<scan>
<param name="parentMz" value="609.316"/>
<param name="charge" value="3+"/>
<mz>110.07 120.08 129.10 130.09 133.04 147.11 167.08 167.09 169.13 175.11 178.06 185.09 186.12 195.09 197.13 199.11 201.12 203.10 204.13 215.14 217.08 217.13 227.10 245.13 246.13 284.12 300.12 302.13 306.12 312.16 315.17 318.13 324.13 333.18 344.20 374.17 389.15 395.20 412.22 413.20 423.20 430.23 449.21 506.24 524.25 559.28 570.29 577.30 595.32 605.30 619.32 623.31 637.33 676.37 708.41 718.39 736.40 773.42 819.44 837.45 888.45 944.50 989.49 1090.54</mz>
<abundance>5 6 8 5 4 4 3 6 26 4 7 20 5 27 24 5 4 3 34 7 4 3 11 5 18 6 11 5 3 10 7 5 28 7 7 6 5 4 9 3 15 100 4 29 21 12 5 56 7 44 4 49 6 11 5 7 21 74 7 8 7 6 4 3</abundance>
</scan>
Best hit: GHEVTVITTDPVFPEGK (prob. 0.99)
Formula: C82H128N20O27 | Matched intensity: 93% | Cleavages seen: 15 of 16 | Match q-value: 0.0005 | Residues the ladder does not order: G1-H2
Fragment assignments: 430.23: y4, 773.42: y7, 577.30: y5, 623.31: b6, 605.30: b6-H2O, 204.13: y2, 506.24: b5-H2O, 324.13: b3, 195.09: b2, 169.13: internal PV-CO, 197.13: internal PV, 736.40: b7, 524.25: b5, 185.09: internal TT-H2O, 423.20: b4, 559.28: y5-H2O, 676.37: y6, 227.10: internal PE, 300.12: internal TTD-H2O, 312.16: internal DPV, 412.22: y4-H2O, 129.10: y1-H2O, 837.45: b8, 595.32: a6, 888.45: y8, 215.14: internal IT, 344.20: internal PVF, 315.17: y3-H2O, 333.18: y3, 718.39: b7-H2O, 819.44: b8-H2O, 120.08: imm F, 374.17: internal FPE, 284.12: internal PEG, 167.09: y3(2+), 110.07: imm H, 130.09: y1-NH3, 186.12: y2-H2O, 245.13: internal FP, 199.11: internal PE-CO, 318.13: internal TTD, 570.29: internal PVFPE, 708.41: a7, 989.49: y9, 395.20: a4, 147.11: y1, 217.08: internal TD, 201.12: internal VT, 175.11: internal TT-CO, 306.12: b3-H2O, 217.13: internal FP-CO, 1090.54: y10, 413.20: y4-NH3, 203.10: internal TT

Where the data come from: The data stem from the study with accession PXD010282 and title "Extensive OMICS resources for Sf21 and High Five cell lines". The study covers Spodoptera frugiperda and Trichoplusia ni. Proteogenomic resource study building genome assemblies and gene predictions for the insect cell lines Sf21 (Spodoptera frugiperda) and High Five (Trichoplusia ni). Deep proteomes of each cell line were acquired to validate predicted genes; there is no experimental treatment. Sample details: strain: Sf21; material: cells; extract: tryptic peptides, high pH reversed-phase prefractionated; method: MaxQuant Andromeda peak list, HCD FTMS. Proteolysis: trypsin. Multiply charged fragments may be listed at their singly charged m/z, since the data were charge-deconvoluted.